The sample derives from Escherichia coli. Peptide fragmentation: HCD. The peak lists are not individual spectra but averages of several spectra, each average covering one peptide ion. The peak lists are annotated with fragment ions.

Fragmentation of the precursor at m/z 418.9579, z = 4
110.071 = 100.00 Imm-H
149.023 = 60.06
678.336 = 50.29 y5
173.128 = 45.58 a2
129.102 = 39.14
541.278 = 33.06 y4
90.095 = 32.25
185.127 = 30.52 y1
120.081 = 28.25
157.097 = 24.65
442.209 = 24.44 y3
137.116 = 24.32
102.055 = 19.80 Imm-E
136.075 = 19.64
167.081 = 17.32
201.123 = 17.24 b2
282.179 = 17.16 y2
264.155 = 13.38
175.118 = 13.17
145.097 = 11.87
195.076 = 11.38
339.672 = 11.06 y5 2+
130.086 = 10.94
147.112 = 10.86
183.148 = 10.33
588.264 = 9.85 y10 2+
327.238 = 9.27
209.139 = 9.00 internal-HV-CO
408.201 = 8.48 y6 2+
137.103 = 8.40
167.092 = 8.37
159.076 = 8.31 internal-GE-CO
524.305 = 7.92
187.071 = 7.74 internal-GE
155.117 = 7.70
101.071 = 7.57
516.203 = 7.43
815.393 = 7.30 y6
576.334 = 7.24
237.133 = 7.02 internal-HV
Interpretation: LSPSLGESSHHVC[Carbamidomethyl]PR[Label:13C(6)15N(4)]
How sure: 99%
Mods: carbamidomethylation on C13 and a heavy SILAC label on R15
Calculated monoisotopic mass: 1671.8027 Da
Explained intensity: 51%
Protein match: Ribonuclease E (rne, P21513)
Position in protein: 392-406
Organism: Escherichia coli
Stretches of unproven order: L1-S2, P3-L5, G6-S9